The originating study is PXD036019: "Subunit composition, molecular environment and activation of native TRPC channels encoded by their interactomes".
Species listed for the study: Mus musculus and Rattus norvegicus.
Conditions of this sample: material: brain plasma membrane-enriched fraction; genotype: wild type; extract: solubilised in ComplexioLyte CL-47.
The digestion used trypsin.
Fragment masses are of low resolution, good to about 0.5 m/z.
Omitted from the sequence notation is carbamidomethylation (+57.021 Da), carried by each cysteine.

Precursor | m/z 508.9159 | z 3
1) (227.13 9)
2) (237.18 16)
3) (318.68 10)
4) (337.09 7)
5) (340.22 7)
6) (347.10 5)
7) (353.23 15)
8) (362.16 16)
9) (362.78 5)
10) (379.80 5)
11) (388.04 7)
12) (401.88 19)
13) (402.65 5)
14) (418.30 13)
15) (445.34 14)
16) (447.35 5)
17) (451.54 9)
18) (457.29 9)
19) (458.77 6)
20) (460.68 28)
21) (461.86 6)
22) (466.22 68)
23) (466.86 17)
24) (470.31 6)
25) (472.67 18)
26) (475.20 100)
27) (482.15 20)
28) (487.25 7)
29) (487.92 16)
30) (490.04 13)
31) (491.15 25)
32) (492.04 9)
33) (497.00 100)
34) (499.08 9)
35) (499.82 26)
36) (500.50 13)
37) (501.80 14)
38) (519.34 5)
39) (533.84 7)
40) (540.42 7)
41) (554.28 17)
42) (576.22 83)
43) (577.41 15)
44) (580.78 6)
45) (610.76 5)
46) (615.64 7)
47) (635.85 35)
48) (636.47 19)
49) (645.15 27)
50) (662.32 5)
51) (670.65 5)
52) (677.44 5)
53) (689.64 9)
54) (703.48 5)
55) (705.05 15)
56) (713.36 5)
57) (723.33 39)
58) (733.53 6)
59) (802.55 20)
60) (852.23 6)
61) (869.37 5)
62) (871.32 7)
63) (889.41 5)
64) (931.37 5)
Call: VHPEIPESMSAEAK, 0.99
PTMs: none
Formula: C65H105N17O23S
Monoisotopic mass: 1523.7290 Da
Mass error: -2.0 ppm
Explained intensity: 46%
Bonds covered: 7 of 13
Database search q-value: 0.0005
Order not shown by the fragments: P3-I5, P6-E7, M9-S10, E12-K14
Ion assignments: 475.20 y9²⁺; 576.22 b5; 466.22 y9-H2O²⁺; 723.33 y7; 802.55 b7; 401.88 b7²⁺; 636.47 y6 or y12-NH3²⁺; 554.28 b10²⁺; 362.16 y7²⁺; 237.18 b2; 577.41 b5 13C; 501.80 b9-H2O²⁺; 445.34 b8²⁺ or b4-H2O; 418.30 y4; 318.68 y6²⁺; 487.25 y5-H2O; 713.36 y13²⁺; 889.41 b8; 347.10 y3